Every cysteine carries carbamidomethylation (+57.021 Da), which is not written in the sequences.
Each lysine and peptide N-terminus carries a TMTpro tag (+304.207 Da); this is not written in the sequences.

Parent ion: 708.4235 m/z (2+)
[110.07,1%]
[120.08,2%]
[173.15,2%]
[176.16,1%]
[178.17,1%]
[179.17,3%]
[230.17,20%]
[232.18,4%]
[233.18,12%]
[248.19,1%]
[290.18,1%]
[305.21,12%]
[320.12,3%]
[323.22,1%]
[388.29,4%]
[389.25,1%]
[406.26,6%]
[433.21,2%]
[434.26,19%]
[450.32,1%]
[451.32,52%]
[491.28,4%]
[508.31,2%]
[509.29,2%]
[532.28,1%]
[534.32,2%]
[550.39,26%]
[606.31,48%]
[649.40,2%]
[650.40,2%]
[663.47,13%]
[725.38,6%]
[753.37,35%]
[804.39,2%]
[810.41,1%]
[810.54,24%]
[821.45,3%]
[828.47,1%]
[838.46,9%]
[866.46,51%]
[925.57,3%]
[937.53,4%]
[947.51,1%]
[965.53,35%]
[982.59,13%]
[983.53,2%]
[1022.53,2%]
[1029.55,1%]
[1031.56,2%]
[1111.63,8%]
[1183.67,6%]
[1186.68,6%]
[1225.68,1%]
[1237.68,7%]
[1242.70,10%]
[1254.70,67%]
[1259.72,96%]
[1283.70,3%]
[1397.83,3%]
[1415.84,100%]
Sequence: EGDFLVK (confidence 99%)
Mods: only the fixed ones
Elemental formula: C53[13C]14H108N10[15N]4O18
Calculated monoisotopic mass: 1414.8317 Da
Precursor error: +0.5 ppm
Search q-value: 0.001
Protein's organism: Python bivittatus
Identified fragments: precursor = 1415.84, y1 = 451.32, b5 = 866.46, b3 = 606.31, b6 = 965.53, b4 = 753.37, y2 = 550.39, y4 = 810.54, b1 = 434.26, y6 = 982.59, y3 = 663.47, whole tag = 305.21, a5 = 838.46, a4 = 725.38, a1 = 406.26, a6 = 937.53, b2 = 491.28, GDF internal = 320.12, y5 = 925.57, immonium F = 120.08, GDFL internal = 433.21, b6-18 = 947.51

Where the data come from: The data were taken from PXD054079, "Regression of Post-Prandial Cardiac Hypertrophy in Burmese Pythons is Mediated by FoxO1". Material from Python bivittatus was analysed. Experimental condition: material: heart ventricle tissue; mixed: pooled feeding timepoints (TMT multiplex). Peptides were generated by digestion with trypsin. The mass spectrometer used for acquisition was Q Exactive HF-X. The peak lists were processed by MaxQuant, which moves fragments of known charge to their 1+ m/z.